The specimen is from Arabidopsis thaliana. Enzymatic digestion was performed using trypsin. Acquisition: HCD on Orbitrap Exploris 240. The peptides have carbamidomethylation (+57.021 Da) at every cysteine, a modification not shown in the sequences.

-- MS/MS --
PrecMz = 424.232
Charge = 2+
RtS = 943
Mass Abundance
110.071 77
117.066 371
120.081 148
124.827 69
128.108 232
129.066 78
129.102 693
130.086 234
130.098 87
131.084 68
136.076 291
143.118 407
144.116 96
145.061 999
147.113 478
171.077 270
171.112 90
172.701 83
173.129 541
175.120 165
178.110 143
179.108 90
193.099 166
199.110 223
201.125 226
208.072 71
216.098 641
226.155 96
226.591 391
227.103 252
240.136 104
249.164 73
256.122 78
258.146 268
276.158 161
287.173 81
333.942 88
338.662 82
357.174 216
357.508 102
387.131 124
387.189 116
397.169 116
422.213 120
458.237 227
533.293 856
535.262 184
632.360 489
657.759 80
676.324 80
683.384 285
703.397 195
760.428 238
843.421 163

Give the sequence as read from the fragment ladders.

Precursor: m/z 424.232; charge: 2+; neutral mass: 846.449 Da.

Reading the y ions from the C-terminus, with water plus a proton (19.018) as the start:
y1 147.113: +128.095 = K
y2 276.158: +129.045 = E
y(n) 533.293: +257.135 = a mass that would fit A + W, or E + K, or R + T
y(n) 632.360: +99.067 = V
y(n) 703.397: +71.037 = A
y(n) 760.428: +57.031 = G
Difference between MH+ and the last y ion: 87.03 = S

Stepping through the b ions from the N-terminus, beginning from a proton (1.007):
b2 145.061: +144.054 = a mass that would fit G + S
b3 216.098: +71.037 = A

What the steps support is SGAV<257.135>EK; they leave the rest open.

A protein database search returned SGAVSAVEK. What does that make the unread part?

- SAV: calculated 257.138, observed 257.135
Calculated mass 846.445 Da; observed 846.449 Da.

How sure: confident
Matched peaks: 147.113 -> y1, 276.158 -> y2, 533.293 -> y5, 632.360 -> y6, 703.397 -> y7, 760.428 -> y8, 145.061 -> b2, 216.098 -> b3, 129.102 -> y1-H2O, 130.086 -> y1-NH3, 258.146 -> y2-H2O, 117.066 -> a2, 129.066 -> internal GA, 143.118 -> internal AV-CO, 171.112 -> internal AV, 387.189 -> internal SAVE